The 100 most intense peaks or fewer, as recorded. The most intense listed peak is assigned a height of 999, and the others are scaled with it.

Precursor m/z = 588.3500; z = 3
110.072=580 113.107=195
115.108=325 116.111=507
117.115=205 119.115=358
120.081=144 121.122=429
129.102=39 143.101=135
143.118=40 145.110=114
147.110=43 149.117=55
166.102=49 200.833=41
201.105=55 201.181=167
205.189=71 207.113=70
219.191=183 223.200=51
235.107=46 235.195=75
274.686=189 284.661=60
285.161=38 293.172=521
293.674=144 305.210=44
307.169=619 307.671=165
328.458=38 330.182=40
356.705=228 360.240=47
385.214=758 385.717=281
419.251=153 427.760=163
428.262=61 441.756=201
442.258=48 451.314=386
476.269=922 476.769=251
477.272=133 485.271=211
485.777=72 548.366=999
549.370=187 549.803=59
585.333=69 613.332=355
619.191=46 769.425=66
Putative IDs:
1. (itraq8)-NGHVGISFVPK(itraq8), probability 99%
Mods: an iTRAQ 8-plex tag on the N-terminus and an iTRAQ 8-plex tag on K11
Intensity explained: 77%
Backbone bonds with an ion: 9 of 10
Order not shown by the fragments: F8-V9
Fragment matches: 110.072 imm(H) | 113.107 reporter ion | 115.108 reporter ion | 116.111 reporter ion | 117.115 reporter ion | 119.115 reporter ion | 121.122 reporter ion | 207.113 SF-CO internal | 235.107 SF internal | 274.686 y2(2+) | 305.210 cleaved tag | 307.169 b3(2+) | 307.671 b3(2+) M+1 | 356.705 b4(2+) | 385.214 b5(2+) | 385.717 b5(2+) M+1 | 419.251 b1 | 441.756 b6(2+) | 442.258 b6(2+) M+1 | 451.314 y1 | 476.269 b2 | 477.272 b2 M+1 | 485.271 b7(2+) | 485.777 b7(2+) M+1 | 548.366 y2 | 549.370 y2 M+1 | 549.803 b8-H2O(2+) | 585.333 a3 | 613.332 b3 | 769.425 b5

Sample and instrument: Proteins were cut into peptides with trypsin. Measurements were performed with Q Exactive as the instrument.